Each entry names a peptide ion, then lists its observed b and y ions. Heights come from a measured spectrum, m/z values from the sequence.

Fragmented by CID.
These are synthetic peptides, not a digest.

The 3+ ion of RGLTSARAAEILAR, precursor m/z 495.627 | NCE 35
175.119: 36.6 = y1
180.124: 0.5 = y3²⁺
214.130: 1.9 = b2
246.156: 10.9 = y2
258.150: 1.2 = b5²⁺
293.669: 12.4 = b6²⁺
301.187: 1.7 = y5²⁺
327.214: 8.5 = b3
336.706: 2.5 = y6²⁺
359.240: 25.3 = y3
371.720: 70.5 = b7²⁺
372.224: 70.5 = y7²⁺
407.238: 11.4 = b8²⁺
428.262: 20.6 = b4
450.275: 12.5 = y8²⁺
472.324: 80.0 = y4
485.793: 28.2 = y9²⁺
507.278: 65.7 = b10²⁺
515.294: 16.5 = b5
529.309: 15.8 = y10²⁺
563.820: 59.9 = b11²⁺
579.833: 28.3 = y11²⁺
586.331: 27.6 = b6
601.367: 44.6 = y5
620.362: 90.9 = b12²⁺
636.375: 23.0 = y12²⁺
655.881: 97.5 = b13²⁺
664.886: 100.0 = y13²⁺
672.404: 43.1 = y6
742.432: 1.4 = b7
743.441: 58.2 = y7
813.469: 0.8 = b8
884.506: 0.8 = b9
899.542: 0.1 = y8
970.579: 1.7 = y9
1013.549: 0.2 = b10
1057.611: 0.1 = y10
1126.633: 1.2 = b11
1239.717: 0.1 = b12

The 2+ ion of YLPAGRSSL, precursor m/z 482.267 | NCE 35
219.134: 0.8 = y2
231.637: 0.1 = y4²⁺
260.148: 0.2 = y5²⁺
277.155: 15.4 = b2
306.166: 0.2 = y3
329.687: 0.4 = b6²⁺
344.193: 100.0 = y7²⁺
373.203: 0.3 = b7²⁺
374.207: 1.0 = b3
400.735: 1.6 = y8²⁺
416.719: 17.4 = b8²⁺
462.267: 1.2 = y4
502.266: 0.2 = b5
519.289: 2.0 = y5
590.326: 1.1 = y6
658.367: 0.5 = b6
687.378: 36.0 = y7
745.399: 0.6 = b7
800.462: 0.1 = y8
832.431: 1.9 = b8

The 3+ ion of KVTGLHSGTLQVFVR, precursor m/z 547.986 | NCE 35
165.113: 0.2 = b3²⁺
175.119: 6.4 = y1
211.132: 4.9 = y3²⁺
228.171: 4.7 = b2
250.166: 0.3 = b5²⁺
260.666: 1.1 = y4²⁺
274.187: 5.9 = y2
318.695: 16.8 = b6²⁺
324.695: 1.9 = y5²⁺
329.218: 1.5 = b3
362.211: 12.5 = b7²⁺
381.237: 8.0 = y6²⁺
386.240: 1.9 = b4
390.722: 5.2 = b8²⁺
421.256: 38.0 = y3
431.761: 2.9 = y7²⁺
460.272: 1.6 = y8²⁺
497.788: 30.2 = b10²⁺
499.324: 16.2 = b5
503.788: 8.2 = y9²⁺
520.324: 55.0 = y4
561.817: 22.7 = b11²⁺
572.317: 22.7 = y10²⁺
611.351: 16.6 = b12²⁺
628.859: 2.5 = y11²⁺
636.383: 18.6 = b6
648.383: 70.9 = y5
657.370: 12.7 = y12²⁺
684.885: 5.8 = b13²⁺
707.894: 90.4 = y13²⁺
723.415: 2.7 = b7
734.420: 11.6 = b14²⁺
757.428: 100.0 = y14²⁺
761.467: 20.0 = y6
780.436: 1.7 = b8
862.515: 10.6 = y7
881.484: 11.8 = b9
919.536: 18.4 = y8
994.568: 7.0 = b10
1006.568: 22.6 = y9
1122.627: 0.5 = b11
1143.627: 1.6 = y10
1221.695: 0.1 = b12
1256.711: 0.1 = y11
1313.732: 0.1 = y12
1368.763: 0.1 = b13